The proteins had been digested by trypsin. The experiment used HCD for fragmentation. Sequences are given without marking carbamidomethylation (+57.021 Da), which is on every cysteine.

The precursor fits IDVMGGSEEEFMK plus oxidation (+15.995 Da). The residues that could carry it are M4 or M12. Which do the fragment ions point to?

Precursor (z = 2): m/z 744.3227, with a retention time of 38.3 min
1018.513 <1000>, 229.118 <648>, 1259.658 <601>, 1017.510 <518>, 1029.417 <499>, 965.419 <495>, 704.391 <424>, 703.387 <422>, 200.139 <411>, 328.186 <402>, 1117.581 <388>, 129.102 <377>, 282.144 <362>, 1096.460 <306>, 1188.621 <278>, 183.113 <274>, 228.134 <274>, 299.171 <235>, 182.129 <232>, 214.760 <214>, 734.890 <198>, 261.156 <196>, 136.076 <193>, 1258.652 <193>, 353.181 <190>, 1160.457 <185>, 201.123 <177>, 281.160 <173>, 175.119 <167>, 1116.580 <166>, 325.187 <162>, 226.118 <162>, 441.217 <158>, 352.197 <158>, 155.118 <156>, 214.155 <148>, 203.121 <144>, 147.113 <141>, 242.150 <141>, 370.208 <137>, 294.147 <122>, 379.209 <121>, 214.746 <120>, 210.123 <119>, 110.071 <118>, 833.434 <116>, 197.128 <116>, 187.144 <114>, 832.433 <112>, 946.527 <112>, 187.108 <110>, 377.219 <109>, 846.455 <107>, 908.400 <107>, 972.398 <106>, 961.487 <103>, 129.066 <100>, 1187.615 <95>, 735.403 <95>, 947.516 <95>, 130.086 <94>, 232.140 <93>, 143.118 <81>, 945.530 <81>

Supporting ion data: y2+ at 294.147, y3+ at 441.217 and y9+ at 1029.417. Fit: M12, not M4. Result: site M12, IDVMGGSEEEFM(+15.99)K.

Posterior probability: 99%
Peak labels: y1-H2O+ (129.102), y1-NH3+ (130.086), y1+ (147.113), a2+ (201.123), b2+ (229.118), y2+ (294.147), b3+ (328.186), y3-CH4SO+ (377.219), y3+ (441.217), y8-CH4SO+ (908.400), y9-CH4SO+ (965.419), y8+ (972.398), y9+ (1029.417), y10-CH4SO+ (1096.460), y10+ (1160.457)